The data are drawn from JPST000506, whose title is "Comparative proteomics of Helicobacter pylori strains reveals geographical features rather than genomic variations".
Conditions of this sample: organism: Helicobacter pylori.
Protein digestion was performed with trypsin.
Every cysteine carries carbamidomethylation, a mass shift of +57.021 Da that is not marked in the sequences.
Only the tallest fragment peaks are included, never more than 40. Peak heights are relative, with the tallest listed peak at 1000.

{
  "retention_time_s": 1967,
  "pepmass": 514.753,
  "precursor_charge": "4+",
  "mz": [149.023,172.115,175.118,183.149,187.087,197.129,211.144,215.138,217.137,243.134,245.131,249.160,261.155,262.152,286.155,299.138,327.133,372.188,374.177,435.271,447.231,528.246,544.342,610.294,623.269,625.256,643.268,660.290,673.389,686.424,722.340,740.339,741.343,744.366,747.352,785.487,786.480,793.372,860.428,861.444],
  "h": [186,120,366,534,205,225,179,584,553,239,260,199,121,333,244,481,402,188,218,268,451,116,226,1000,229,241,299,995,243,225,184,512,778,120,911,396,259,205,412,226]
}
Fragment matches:
175.12: y_1
262.15: y_2
447.23: y_4
610.29: y_5
747.35: y_6
374.18: y_6++
860.43: y_7
372.19: b_3
660.29: b_6
528.25: b_5-H2O
643.27: b_6-NH3
Shortlist: {"KQDSSNPIYYIHYANSR": 0.99}
Modified residues: none
Monoisotopic mass: 2054.9810 Da
Intensity explained: 38%
Bonds covered: 8 of 16
Protein's organism: Helicobacter pylori
Residues the ladder does not order: K1-D3, S4-N6, P7-Y10, A14-N15